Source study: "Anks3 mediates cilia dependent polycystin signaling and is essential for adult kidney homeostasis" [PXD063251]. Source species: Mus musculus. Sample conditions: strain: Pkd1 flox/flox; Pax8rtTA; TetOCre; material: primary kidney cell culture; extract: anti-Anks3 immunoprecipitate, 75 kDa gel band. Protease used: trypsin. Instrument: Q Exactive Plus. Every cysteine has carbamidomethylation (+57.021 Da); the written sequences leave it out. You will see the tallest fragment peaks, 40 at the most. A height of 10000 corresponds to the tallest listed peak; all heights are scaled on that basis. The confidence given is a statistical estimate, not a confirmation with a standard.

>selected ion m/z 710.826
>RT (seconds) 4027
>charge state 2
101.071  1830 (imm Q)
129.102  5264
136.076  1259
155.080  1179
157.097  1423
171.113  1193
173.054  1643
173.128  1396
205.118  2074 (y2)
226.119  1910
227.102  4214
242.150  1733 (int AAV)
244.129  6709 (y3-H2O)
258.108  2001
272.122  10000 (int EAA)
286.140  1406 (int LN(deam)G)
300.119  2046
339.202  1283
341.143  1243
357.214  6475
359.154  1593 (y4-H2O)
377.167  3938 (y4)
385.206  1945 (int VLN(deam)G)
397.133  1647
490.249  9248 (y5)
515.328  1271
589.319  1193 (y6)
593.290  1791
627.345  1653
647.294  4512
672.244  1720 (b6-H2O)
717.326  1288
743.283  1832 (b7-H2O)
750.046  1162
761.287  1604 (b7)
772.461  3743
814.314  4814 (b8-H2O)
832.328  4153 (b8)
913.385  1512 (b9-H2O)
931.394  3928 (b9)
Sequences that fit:
  EDSTQEAAVLN(deam)GVS 0.90
Modifications: deamidation on N11
Elemental formula: C57H93N15O27
Calculated monoisotopic mass: 1419.6365 Da
Explained intensity: 55%
Protein match: RNA-binding protein FXR1 (Fxr1, Q61584)
Protein's organism: Mus musculus
Precursor neutral mass: 1419.637 Da
Stretches of unproven order: E1-A7, N11-G12, V13-S14